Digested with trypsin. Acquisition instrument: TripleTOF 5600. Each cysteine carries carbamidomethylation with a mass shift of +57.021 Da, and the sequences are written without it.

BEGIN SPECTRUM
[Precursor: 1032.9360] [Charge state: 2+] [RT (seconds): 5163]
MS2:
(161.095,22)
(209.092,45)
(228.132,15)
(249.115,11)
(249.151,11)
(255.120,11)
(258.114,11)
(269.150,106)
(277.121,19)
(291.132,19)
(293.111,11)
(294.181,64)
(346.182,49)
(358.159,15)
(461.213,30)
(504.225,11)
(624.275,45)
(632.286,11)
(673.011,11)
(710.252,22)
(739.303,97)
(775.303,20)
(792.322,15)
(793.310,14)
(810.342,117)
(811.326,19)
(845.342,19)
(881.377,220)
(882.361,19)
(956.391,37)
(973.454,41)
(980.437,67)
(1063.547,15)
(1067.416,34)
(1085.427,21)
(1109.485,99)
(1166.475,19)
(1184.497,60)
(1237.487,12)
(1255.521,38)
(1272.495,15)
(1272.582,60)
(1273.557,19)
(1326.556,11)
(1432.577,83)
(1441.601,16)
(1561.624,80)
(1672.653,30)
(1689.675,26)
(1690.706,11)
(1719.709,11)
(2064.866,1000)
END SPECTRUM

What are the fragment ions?
346.182 is y3 +GNR, 461.213 is y4 +D, 624.275 is y5 +Y, 739.303 is y6 +D, 810.342 is y7 +A, 881.377 is y8 +A, 980.437 is y9 +V, 1109.485 is y10 +E, 1432.577 is y12 +CY, 1561.624 is y13 +E, 1689.675 is y14 +Q, 845.342 is y14++, 277.121 is b2 +EF, 793.310 is b6, 956.391 is b7 +Y, 1085.427 is b8 +E, 1184.497 is b9 +V, 1255.521 is b10 +A, 1326.556 is b11 +A, 1441.601 is b12 +D, 1719.709 is b14 +YD, 792.322 is y7-H2O, 1672.653 is y14-NH3, 775.303 is b6-H2O, 1067.416 is b8-H2O, 1166.475 is b9-H2O, 2064.866 is prec

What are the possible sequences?
EFVQECYEVAADYDGNR (prob. 99%)

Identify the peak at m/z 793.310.
m/z 793.310 is due to b6, that is, the first 6 residues (EFVQEC), charge 1+.

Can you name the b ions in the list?
b2, b6, b7, b8, b9, b10, b11, b12 and b14.